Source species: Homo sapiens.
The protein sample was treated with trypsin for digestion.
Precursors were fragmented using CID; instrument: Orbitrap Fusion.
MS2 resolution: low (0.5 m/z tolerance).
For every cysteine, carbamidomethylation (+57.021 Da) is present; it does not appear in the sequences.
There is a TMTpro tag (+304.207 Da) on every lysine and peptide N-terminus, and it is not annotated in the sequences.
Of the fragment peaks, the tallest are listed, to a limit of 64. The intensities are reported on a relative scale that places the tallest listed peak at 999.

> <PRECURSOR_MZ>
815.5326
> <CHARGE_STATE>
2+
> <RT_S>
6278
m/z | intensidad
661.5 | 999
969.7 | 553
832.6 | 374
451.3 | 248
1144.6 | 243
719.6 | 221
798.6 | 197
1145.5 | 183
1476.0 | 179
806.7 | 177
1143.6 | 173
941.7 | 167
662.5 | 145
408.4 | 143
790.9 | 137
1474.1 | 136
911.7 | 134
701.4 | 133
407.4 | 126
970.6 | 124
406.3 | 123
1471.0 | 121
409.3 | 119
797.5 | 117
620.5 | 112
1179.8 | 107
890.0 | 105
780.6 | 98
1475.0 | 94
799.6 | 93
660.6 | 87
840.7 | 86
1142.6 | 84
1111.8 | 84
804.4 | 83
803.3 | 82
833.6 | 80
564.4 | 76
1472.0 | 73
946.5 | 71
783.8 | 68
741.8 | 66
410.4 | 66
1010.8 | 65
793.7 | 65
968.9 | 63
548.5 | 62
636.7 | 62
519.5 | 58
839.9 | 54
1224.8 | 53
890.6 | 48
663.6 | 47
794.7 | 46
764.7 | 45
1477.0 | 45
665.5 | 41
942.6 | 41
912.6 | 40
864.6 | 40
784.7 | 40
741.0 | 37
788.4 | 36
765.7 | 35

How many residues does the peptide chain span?
The peptide is 9 residues long.

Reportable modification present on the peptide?
Nope.

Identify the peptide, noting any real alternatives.
TLTVLHPLK (99%)

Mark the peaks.
406.3 -> b1 | 451.3 -> y1 | 519.5 -> b2 | 564.4 -> y2 | 620.5 -> b3 | 661.5 -> y3 | 662.5 -> y3 iso1 | 701.4 -> b4-H2O | 719.6 -> b4 | 780.6 -> y4-H2O | 798.6 -> y4 | 799.6 -> y4 iso1 | 806.7 -> parent-H2O²⁺ | 832.6 -> b5 | 833.6 -> b5 iso1 | 911.7 -> y5 | 912.6 -> y5 iso1 | 941.7 -> a6 | 969.7 -> b6 | 970.6 -> b6 iso1 | 1010.8 -> y6 | 1111.8 -> y7 | 1179.8 -> b8 | 1224.8 -> y8

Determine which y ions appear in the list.
y1, y2, y3, y4, y5, y6, y7 and y8.

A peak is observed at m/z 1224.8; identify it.
That's y8 at m/z 1224.8, in other words the last 8 residues (LTVLHPLK), charge 1+.